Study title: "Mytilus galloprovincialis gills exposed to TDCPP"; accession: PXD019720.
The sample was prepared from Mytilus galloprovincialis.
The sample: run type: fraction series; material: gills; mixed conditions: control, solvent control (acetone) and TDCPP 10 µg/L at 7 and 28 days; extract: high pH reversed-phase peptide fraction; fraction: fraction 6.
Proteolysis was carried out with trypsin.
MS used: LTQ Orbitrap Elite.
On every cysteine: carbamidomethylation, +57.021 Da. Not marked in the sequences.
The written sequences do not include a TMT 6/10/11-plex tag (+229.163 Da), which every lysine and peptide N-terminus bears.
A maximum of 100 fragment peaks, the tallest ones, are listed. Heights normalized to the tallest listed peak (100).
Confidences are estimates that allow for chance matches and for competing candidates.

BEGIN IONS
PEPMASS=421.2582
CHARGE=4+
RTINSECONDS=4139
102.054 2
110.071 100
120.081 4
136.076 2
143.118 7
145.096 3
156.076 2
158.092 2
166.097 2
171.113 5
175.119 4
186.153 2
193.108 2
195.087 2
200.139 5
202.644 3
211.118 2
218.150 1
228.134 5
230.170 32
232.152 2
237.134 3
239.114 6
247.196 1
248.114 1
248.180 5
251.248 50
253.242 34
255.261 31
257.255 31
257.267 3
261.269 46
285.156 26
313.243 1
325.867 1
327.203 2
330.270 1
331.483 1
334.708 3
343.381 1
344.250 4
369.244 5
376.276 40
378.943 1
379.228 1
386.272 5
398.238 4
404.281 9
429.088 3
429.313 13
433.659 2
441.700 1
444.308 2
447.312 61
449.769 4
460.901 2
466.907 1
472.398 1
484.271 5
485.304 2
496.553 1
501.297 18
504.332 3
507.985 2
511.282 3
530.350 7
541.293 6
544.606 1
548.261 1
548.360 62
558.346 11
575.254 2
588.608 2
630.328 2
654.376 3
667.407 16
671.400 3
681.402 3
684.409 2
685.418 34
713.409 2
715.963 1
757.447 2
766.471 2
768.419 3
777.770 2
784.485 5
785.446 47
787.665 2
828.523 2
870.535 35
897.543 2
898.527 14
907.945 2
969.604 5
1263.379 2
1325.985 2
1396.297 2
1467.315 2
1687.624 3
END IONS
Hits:
1. RN[+0.9840]GINLVHTAK: 0.99
Theoretical neutral mass: 1681.0041 Da
Error: -0.2 ppm
Bond coverage: 9 of 10
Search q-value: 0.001
Protein match: DnaJ homolog subfamily B member 13 (MGAL_10B056970, A0A8B6DBX9)
Protein positions: 226-236
Precursor neutral mass: 1681.004 Da
Stretches of unproven order: G3-I4
Assigned peaks: {"y1 +K": 376.276, "y2 +A": 447.312, "y3 +T": 548.360, "y4 +H": 685.418, "y5 +V": 784.485, "b1 +R": 386.272, "b2 +N[+0.9840]": 501.297, "b4 +GI": 671.400, "b5 +N": 785.446, "b6 +L": 898.527, "b6 2+": 449.769, "y3-H2O": 530.350, "y4-H2O": 667.407, "y5-H2O": 766.471, "b2-NH3": 484.271, "b3-NH3": 541.293, "b4-NH3": 654.376, "b4-H2O 2+": 327.203, "b5-NH3": 768.419, "a5": 757.447, "a6": 870.535, "internal-GI-CO": 143.118, "internal-GI": 171.113, "internal-IN-CO": 200.139, "internal-HT-CO": 211.118, "internal-IN": 228.134, "internal-VH": 237.134, "internal-HT": 239.114, "internal-GIN": 285.156, "internal-GINL": 398.238, "immonium H": 110.071, "whole tag": 230.170}